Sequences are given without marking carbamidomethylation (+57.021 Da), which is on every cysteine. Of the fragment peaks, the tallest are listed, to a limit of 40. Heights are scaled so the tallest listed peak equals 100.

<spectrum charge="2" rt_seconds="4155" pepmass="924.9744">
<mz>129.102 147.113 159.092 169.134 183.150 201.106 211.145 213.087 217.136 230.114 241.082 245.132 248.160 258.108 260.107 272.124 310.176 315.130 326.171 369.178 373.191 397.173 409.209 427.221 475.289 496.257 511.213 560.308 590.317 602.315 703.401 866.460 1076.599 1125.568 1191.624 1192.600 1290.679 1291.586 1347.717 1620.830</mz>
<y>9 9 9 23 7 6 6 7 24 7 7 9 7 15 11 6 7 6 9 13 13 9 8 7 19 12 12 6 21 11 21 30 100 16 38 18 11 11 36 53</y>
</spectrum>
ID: LMQEGVDPIYLDNLTK - 99%
PTMs: none
Formula: C82H133N19O27S
Theoretical neutral mass: 1847.9339 Da
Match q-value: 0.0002
Species: Apis mellifera
Ions assigned:
  1076.599 y9
  1191.624 y10
  1347.717 y12
  866.460 y7
  217.136 a2
  590.317 y5
  703.401 y6
  475.289 y4
  258.108 internal-QE
  373.191 b3
  369.178 internal-GVDP
  260.107 internal-MQ
  602.315 internal-PIYLD
  147.113 y1
  129.102 y1-H2O
  245.132 b2
  326.171 internal-DPI
  183.150 internal-PI-CO
  213.087 internal-DP
  230.114 internal-QE-CO
  248.160 y2
  272.124 internal-GVD
  315.130 internal-QEG
  211.145 internal-PI

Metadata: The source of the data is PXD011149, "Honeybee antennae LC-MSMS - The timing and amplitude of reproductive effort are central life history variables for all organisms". The sample comes from Apis mellifera. Proteins were cut into peptides with trypsin. Tandem mass spectra were obtained on Q Exactive.